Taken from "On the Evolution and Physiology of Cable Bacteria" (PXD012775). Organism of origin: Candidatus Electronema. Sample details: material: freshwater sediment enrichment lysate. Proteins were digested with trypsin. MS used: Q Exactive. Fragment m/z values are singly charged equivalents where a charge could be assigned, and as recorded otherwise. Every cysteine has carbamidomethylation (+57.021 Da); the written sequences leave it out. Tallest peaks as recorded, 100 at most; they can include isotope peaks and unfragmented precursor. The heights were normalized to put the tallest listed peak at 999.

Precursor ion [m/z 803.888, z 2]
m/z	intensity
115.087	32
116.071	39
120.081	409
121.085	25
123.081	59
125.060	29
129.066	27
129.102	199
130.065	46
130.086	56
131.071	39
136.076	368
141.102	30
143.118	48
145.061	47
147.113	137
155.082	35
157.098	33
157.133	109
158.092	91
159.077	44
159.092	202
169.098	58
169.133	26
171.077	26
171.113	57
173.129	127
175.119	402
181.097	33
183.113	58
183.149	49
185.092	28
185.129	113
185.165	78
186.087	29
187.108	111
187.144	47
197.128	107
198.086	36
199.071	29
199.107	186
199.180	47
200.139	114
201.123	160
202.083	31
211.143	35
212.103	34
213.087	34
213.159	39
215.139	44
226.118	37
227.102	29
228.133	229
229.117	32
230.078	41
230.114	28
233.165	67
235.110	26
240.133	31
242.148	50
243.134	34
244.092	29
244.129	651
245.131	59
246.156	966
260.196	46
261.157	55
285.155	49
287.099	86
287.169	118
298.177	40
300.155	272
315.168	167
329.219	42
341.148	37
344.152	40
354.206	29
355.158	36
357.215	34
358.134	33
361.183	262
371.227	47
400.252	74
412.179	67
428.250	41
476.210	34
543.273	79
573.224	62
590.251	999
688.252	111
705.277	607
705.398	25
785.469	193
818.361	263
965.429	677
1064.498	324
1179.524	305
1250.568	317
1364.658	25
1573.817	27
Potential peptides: {"SGVIADVFLN(deam)NDDAR": "99%"}
PTMs: deamidation on N10
Chemical formula: C68H107N19O26
Theoretical neutral mass: 1605.7635 Da
Intensity explained: 67%
Bond coverage: 13 of 14
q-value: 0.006
Protein: Uncharacterized protein (CDV28_14613, A0A521FZ02)
Protein positions: 249-263
Neutral mass: 1605.761 Da
Residues the ladder does not order: S1-G2
Explained peaks:
y1: 175.119
y2: 246.156
y3: 361.183
y4: 476.210
y5: 590.251
y6: 705.277
y7: 818.361
y8: 965.429
y9: 1064.498
y10: 1179.524
y11: 1250.568
b2: 145.061
b3: 244.129
b4: 357.215
b5: 428.250
b6: 543.273
y1-NH3: 158.092
y3-NH3: 344.152
y5-NH3: 573.224
y6-NH3: 688.252
b3-H2O: 226.118
a4: 329.219
a5: 400.252
int GV-CO: 129.102
int GV: 157.098
int IA-CO: 157.133
int IA: 185.129
int VI-CO: 185.165
int LN(deam)-CO: 201.123
int N(deam)N-CO: 202.083
int VI: 213.159
int LN(deam): 229.117
int N(deam)N: 230.078
int FL-CO: 233.165
int FL: 261.157
int IAD: 300.155
F immonium: 120.081
F immonium isotope: 121.085
b3 isotope: 245.131